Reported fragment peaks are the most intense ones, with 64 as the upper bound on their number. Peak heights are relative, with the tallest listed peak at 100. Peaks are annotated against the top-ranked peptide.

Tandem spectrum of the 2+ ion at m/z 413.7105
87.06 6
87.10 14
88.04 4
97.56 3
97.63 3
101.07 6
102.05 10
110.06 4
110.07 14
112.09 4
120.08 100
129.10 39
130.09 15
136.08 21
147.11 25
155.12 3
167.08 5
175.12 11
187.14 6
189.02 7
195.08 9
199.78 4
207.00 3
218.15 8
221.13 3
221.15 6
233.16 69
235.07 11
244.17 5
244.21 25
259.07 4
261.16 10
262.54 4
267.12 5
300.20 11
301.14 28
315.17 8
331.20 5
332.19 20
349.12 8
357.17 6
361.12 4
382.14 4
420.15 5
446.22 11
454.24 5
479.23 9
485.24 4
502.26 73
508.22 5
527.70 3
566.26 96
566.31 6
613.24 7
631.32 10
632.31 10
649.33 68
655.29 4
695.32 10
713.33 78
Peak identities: y1 +K at 147.11, y2 +A at 218.15, y3 +N at 332.19, y4 +M(+15.99) at 479.23, y5 +S at 566.26, y6 +F at 713.33, y6++ at 357.17, b2 +IF at 261.16, y1-H2O at 129.10, y1-NH3 at 130.09, y3-NH3 at 315.17, y5-CH4SO at 502.26, y6-CH4SO at 649.33, y6-H2O at 695.32, a2 at 233.16, internal-SM(+15.99) at 235.07, internal-SM(+15.99)N at 349.12, internal-FSM(+15.99) at 382.14, internal-SM(+15.99)NA at 420.15, imm(N) at 87.06, imm(F) at 120.08
ID: IFSM(+15.99)NAK [confident, 99%]
Formula: C36H59N9O11S
Calculated monoisotopic mass: 825.4055 Da
Precursor mass error: +1.2 ppm
Share of listed intensity explained: 69%
From protein: Multidrug resistance protein, putative (EHI_100320, C4M0V2)
Taxon: Entamoeba histolytica
Observed mass: 825.406 Da
Order not shown by the fragments: none

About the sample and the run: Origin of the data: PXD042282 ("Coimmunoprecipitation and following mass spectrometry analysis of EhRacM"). The analysed material came from Entamoeba histolytica HM-1:IMSS. Sample conditions: strain: HM-1:IMSS; material: trophozoites; genotype: HA-EhRacM overexpression; treatment: DSP crosslinking; medium: BIS medium; extract: anti-HA co-immunoprecipitation eluate. Proteolytic enzyme: trypsin. Spectra were acquired on Orbitrap Fusion Lumos.